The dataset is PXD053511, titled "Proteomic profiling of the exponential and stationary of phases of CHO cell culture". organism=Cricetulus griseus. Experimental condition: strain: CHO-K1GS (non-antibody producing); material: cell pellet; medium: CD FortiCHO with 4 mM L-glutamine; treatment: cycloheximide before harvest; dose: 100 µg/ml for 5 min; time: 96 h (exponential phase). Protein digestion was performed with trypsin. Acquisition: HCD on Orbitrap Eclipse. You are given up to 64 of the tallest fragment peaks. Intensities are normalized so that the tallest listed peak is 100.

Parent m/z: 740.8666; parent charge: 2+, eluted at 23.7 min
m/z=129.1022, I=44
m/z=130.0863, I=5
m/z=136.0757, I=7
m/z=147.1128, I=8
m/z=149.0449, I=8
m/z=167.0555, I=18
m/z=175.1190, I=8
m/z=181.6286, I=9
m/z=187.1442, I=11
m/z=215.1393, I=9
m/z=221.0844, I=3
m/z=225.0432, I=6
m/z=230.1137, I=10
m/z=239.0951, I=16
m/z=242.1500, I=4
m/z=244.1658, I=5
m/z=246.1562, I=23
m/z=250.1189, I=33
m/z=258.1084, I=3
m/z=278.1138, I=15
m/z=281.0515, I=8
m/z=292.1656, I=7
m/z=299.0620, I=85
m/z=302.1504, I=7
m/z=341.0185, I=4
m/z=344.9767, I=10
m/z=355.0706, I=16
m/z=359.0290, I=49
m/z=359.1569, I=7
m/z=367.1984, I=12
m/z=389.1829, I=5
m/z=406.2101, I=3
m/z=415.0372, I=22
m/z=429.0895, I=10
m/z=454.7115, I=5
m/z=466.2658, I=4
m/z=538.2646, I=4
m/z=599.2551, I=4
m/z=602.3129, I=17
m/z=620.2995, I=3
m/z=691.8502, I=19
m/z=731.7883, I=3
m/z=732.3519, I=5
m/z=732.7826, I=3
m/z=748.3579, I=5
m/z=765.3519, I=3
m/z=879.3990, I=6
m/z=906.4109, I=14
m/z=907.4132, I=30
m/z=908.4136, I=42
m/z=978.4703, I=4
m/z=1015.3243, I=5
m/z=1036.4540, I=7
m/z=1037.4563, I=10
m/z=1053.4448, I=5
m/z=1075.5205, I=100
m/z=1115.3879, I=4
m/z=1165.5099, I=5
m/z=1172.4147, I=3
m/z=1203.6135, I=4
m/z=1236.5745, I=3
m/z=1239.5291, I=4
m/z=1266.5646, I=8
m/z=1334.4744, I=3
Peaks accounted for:
| m/z | ion |
|---|---|
| 175.1190 | y1 |
| 246.1562 | y2 |
| 620.2995 | y6 |
| 748.3579 | y7 |
| 879.3990 | y8 |
| 978.4703 | y9 |
| 1075.5205 | y10 |
| 538.2646 | y10++ |
| 1203.6135 | y11 |
| 602.3129 | y11++ |
| 278.1138 | b2 |
| 406.2101 | b3 |
| 389.1829 | b3-NH3 |
| 250.1189 | a2 |
| 732.3519 | p-NH3++ |
| 136.0757 | Y immonium |
Peptide: NYKPVMQTTGDAR
How sure: near certain
Not ruled out: none close
Molecular formula: C62H101N19O21S
Monoisotopic mass: 1479.7140 Da
Error: +3.1 ppm
Bond coverage: 8 of 12
From protein: Neutral cholesterol ester hydrolase 1 (Nceh1, G3H6H1)
Location: 299-311
Order taken from the database: N1-Y2, T8-D11